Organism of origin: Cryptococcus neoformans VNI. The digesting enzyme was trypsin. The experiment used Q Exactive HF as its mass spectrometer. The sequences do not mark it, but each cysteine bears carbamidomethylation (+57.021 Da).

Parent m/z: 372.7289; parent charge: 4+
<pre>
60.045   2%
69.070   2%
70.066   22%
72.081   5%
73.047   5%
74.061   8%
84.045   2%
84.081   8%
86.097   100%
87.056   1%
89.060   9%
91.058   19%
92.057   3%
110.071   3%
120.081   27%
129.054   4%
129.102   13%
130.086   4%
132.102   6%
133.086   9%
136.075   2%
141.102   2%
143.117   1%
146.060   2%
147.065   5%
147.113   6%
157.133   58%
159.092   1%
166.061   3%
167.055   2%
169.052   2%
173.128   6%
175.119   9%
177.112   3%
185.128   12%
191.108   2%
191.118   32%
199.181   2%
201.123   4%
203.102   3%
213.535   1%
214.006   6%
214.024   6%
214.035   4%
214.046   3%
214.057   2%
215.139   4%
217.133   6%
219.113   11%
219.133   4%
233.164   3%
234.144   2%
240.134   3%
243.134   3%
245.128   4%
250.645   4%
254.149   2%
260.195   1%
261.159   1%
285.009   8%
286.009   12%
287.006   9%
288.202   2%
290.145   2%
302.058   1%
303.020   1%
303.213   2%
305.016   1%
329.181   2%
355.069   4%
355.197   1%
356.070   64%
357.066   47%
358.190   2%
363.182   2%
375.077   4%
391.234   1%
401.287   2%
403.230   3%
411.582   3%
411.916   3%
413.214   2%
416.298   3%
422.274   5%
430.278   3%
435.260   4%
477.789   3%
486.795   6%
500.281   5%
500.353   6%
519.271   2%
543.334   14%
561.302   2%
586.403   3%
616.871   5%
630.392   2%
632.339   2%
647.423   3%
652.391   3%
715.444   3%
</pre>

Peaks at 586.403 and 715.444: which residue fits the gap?
The residue mass of glutamate (E) is 129.043, which matches the gap of 129.041.

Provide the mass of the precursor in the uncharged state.
Neutral mass: 1486.886 Da; formula: (m/z − 1.00728) × 4.

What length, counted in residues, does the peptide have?
It has 13 residues.

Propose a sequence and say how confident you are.
AIAFLEKEGLIKR - almost certain

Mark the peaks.
175.119 = y1+, 303.213 = y2+, 416.298 = y3+, 586.403 = y5+, 715.444 = y6+, 422.274 = y7++, 486.795 = y8++, 543.334 = y9++, 616.871 = y10++, 411.582 = y10+++, 652.391 = y11++, 435.260 = y11+++, 185.128 = b2+, 403.230 = b4+, 477.789 = y8-H2O++, 157.133 = a2+, 84.045 = immonium E-H2O, 84.081 = immonium K-NH3, 86.097 = immonium L/I, 120.081 = immonium F, 411.916 = y10+++ isotope

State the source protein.
40S ribosomal protein S25 (CNAG_02359, J9VUU8), residues 79 to 91.

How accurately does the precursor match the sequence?
Expected m/z 372.7291; deviation -0.4 ppm.